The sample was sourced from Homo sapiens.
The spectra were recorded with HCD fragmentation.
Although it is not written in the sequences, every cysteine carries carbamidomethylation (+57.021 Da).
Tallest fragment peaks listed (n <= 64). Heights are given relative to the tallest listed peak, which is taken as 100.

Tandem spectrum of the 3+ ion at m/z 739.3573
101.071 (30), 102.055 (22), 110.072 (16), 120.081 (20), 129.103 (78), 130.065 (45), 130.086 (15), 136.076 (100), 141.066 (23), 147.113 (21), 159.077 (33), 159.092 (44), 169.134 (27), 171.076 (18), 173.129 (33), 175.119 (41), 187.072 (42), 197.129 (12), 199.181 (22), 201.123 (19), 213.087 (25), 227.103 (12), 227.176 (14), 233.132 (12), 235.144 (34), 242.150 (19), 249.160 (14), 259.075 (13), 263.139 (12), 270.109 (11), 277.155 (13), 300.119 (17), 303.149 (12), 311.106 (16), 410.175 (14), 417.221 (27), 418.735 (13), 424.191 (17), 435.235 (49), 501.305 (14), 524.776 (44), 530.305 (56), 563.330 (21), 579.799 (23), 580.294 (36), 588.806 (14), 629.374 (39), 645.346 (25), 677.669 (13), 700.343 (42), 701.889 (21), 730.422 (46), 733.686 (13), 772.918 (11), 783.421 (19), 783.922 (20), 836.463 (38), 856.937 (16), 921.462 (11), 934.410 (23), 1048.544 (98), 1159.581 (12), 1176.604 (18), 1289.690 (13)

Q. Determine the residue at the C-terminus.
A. Arginine, i.e. R.

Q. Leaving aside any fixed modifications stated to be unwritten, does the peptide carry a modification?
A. Yes, as follows: oxidation on M6.

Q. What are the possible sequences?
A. GETSEM[Oxidation]YLIQPDSSVKPYR
Assignment confidence: 99%

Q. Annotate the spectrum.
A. imm Q (101.071) | imm E (102.055) | imm Y (136.076) | a2 (159.077) | y1 (175.119) | b2 (187.072) | internal LI-28 (199.181) | internal PD (213.087) | internal LI (227.176) | internal IQ (242.150) | internal YL-28 (249.160) | b3-18 (270.109) | internal YL (277.155) | internal PDS (300.119) | internal M[Oxidation]Y (311.106) | y7^2+ (418.735) | internal M[Oxidation]YL (424.191) | y3 (435.235) | y9^2+ (524.776) | y4 (563.330) | y10-18^2+ (579.799) | y10-17^2+ (580.294) | y10^2+ (588.806) | y11^2+ (645.346) | y12^2+ (701.889) | p-17^3+ (733.686) | y13^2+ (783.421) | y13^2+ 13C (783.922) | y7 (836.463) | y14^2+ (856.937) | y15^2+ (921.462) | y9 (1048.544) | y10-17 (1159.581) | y10 (1176.604) | y11 (1289.690)

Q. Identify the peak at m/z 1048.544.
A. The ion y9 accounts for m/z 1048.544: the last 9 residues (PDSSVKPYR), charge 1+.

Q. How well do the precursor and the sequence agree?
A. Referenced to the computed m/z of 739.3562, the error is +1.5 ppm.

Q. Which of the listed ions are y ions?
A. y1, y3, y4, y7, y9, y10, y11, y12, y13, y14 and y15.

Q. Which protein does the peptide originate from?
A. Fibrinogen beta chain (FGB, P02675), residues 249 to 267.